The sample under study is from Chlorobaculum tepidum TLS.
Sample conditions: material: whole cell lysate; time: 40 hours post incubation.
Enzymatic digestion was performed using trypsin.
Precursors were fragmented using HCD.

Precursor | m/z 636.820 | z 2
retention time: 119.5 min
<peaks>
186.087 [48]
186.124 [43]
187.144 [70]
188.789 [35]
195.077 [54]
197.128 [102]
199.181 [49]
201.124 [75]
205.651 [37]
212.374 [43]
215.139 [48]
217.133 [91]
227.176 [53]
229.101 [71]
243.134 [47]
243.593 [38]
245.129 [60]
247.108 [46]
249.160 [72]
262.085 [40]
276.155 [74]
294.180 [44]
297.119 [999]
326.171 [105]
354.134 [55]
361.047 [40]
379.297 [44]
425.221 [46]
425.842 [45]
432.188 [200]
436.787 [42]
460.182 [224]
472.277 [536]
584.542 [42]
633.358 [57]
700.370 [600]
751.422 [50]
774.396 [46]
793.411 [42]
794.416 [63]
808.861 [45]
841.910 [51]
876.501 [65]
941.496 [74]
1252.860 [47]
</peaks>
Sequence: (-17.03)-QGQYIPMPVEK
How sure: almost certain
Formula: C58H89N13O17S
Monoisotopic mass: 1271.6220 Da
Bond coverage: 5 of 10
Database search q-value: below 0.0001
Source protein: ATP synthase subunit alpha (atpA, Q8KAW8)
Species: Chlorobaculum tepidum
Precursor neutral mass: 1271.625 Da
What each peak is:
| m/z | ion |
|---|---|
| 276.155 | y2 |
| 472.277 | y4 |
| 700.370 | y6 |
| 297.119 | b3 |
| 460.182 | b4 |
| 432.188 | a4 |
| 186.087 | internal GQ |
| 197.128 | internal PV |
| 229.101 | internal PM |
| 326.171 | internal PVE |
| 425.221 | internal PMPV |